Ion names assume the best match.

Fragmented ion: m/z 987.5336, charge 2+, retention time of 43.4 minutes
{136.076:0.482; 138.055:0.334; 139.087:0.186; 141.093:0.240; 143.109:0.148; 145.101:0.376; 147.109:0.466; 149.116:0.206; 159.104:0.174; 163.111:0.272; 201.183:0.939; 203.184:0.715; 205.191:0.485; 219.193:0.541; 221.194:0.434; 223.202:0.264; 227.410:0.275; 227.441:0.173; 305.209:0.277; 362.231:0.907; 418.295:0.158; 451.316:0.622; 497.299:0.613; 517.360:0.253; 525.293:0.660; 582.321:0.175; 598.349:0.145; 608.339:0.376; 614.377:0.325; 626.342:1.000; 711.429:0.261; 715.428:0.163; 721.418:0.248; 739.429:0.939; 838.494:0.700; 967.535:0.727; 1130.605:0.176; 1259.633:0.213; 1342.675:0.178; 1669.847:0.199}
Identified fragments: y1 +K[+304.2054] (451.32), y2 +Y (614.38), y3 +T (715.43), b1 +[+304.2054]-G (362.23), b2 +Y (525.29), b3 +T (626.34), b4 +L (739.43), b5 +V (838.49), b6 +E (967.54), b7 +Y (1130.61), b8 +E (1259.63), b3-H2O (608.34), b4-H2O (721.42), b9-H2O (1342.68), a2 (497.30), a3 (598.35), a4 (711.43), imm Y (136.08), intact tag (305.21)
Ranking:
#1 [+304.2054]-GYTLVEYETYK[+304.2054] - secure
Modified residues: an iTRAQ 8-plex tag on the N-terminus and an iTRAQ 8-plex tag on K11
Molecular formula: C78[13C]14H140N18[15N]2O27
Share of listed intensity explained: 56%
Backbone bonds with an ion: 10 of 10
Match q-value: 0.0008
Precursor neutral mass: 1973.053 Da
Order not fixed by the main ion series: none

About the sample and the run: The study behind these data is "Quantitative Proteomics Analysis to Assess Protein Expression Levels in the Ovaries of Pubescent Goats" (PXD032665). The sample comes from Capra hircus. Experimental condition: strain: Anhui white goat; material: ovary; itraq mix: prepubertal and pubertal ovaries. The digestion used trypsin. Instrument used: Q Exactive HF.